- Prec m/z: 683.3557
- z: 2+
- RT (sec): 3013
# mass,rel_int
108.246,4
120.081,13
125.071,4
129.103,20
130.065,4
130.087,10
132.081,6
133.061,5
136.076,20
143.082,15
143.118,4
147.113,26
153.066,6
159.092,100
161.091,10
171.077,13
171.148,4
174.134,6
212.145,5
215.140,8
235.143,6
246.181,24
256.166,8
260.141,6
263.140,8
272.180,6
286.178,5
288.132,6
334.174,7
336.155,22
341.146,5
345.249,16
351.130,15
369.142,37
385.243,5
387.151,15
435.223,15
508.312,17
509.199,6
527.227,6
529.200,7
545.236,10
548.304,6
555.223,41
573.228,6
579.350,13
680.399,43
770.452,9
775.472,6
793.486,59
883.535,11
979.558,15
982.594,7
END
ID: [Gln->pyro-Glu]-QSSTWLTAYVVK [99%]
Molecular formula: C64H96N14O19
Calculated monoisotopic mass: 1364.6976 Da
Error: -0.6 ppm
Observed mass: 1364.697 Da
Assignments: 159.09 (imm(W)), 793.49 (y7+), 680.40 (y6+), 555.22 (b5-H2O+), 369.14 (b4-H2O+), 147.11 (y1+), 246.18 (y2+), 336.16 (int TAY), 136.08 (imm(Y)), 129.10 (y1-H2O+), 508.31 (y4+), 345.25 (y3+), 387.15 (b4+), 979.56 (y8+), 435.22 (int TAYV), 579.35 (y5+), 171.08 (a2+), 130.09 (y1-NH3+), 545.24 (a5+), 215.14 (int LT), 263.14 (int YV), 334.17 (int AYV), 260.14 (int TW-CO), 775.47 (y7-H2O+), 235.14 (int YV-CO), 288.13 (int TW), 573.23 (b5+), 286.18 (int LTA)

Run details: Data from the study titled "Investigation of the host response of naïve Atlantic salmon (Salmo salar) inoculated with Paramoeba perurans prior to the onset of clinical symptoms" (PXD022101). The sample was prepared from Salmo salar. Digested with trypsin. The measurements used Q Exactive as the mass spectrometer and HCD for fragmentation.